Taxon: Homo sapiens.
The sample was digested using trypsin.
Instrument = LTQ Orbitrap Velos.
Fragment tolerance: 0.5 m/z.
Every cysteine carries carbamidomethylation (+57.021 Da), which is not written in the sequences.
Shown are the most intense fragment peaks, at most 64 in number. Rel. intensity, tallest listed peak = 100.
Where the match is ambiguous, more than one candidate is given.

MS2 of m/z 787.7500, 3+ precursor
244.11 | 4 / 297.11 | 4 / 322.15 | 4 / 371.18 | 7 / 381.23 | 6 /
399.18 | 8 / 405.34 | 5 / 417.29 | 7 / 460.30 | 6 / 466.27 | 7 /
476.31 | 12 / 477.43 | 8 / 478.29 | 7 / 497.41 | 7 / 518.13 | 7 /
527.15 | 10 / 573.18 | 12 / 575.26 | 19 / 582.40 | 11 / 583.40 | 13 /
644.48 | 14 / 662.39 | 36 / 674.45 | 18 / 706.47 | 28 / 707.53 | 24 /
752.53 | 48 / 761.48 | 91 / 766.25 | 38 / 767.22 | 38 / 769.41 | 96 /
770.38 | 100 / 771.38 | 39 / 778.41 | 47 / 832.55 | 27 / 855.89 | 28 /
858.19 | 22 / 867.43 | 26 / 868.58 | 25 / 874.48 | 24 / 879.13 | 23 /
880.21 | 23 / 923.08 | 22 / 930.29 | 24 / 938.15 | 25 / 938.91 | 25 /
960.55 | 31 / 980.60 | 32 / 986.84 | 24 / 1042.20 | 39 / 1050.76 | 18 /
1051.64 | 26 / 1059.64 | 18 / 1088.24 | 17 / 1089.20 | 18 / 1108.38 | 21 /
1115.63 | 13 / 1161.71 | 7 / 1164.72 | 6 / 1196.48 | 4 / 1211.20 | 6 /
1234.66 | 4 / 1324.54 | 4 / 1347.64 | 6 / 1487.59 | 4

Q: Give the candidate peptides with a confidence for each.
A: DYFTQLVLACLYLVSDTVLK
How sure: 99%

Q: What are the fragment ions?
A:
y7(2+) 381.23
y4 460.30
b4 527.15
y5 575.26
y6-18 644.48
y6 662.39
y7 761.48
b7 867.43
y8 874.48
b8 980.60
y18(2+) 1042.20
b9 or b18(2+) 1051.64
b19(2+) 1108.38
b11 1324.54

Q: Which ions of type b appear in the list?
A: b4, b7, b8, b11 and b19.

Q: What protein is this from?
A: THO complex subunit 2 (THOC2, Q8NI27), residues 105 to 124.